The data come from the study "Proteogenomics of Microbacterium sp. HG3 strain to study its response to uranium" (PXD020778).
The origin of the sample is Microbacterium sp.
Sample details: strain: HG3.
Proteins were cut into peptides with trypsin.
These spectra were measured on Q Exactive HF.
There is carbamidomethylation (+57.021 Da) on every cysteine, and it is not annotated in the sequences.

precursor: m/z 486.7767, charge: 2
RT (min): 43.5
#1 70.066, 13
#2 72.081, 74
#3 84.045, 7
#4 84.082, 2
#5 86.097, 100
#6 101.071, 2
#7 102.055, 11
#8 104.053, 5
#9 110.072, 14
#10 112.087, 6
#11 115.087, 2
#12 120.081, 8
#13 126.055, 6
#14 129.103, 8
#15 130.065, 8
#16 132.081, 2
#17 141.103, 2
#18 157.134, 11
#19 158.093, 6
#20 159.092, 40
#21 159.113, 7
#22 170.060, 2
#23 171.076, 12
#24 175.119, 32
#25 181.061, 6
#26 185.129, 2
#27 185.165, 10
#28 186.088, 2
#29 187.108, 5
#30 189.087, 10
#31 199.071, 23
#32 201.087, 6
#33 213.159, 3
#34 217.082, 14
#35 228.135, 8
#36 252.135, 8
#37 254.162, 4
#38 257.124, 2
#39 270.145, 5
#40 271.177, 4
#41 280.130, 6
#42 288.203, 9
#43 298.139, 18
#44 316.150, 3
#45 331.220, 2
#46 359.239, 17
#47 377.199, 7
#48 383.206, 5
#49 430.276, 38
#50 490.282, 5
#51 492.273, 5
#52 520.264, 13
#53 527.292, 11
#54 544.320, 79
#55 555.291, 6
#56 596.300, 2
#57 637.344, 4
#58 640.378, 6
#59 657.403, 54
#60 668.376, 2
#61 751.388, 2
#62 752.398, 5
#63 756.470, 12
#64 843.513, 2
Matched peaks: 175.119 y1 +R; 288.203 y2 +L; 359.239 y3 +A; 430.276 y4 +A; 544.320 y5 +N; 657.403 y6 +L; 756.470 y7 +V; 217.082 b2 +ES; 316.150 b3 +V; 158.093 y1-NH3; 271.177 y2-NH3; 527.292 y5-NH3; 640.378 y6-NH3; 199.071 b2-H2O; 298.139 b3-H2O; 596.300 b6-H2O; 102.055 a1; 189.087 a2; 157.134 internal AL-CO; 159.113 internal SV-CO; 185.129 internal AL; 185.165 internal VL-CO; 186.088 internal NA; 187.108 internal SV; 213.159 internal VL; 228.135 internal LN; 257.124 internal NAA; 72.081 imm V; 84.045 imm E-H2O; 86.097 imm L/I; 112.087 imm R-NH3
Leading candidate: ESVLNAALR
Reliability: 0.99
Intensity explained: 73% | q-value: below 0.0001 | Neutral mass: 971.539 Da | Order not shown by the fragments: E1-S2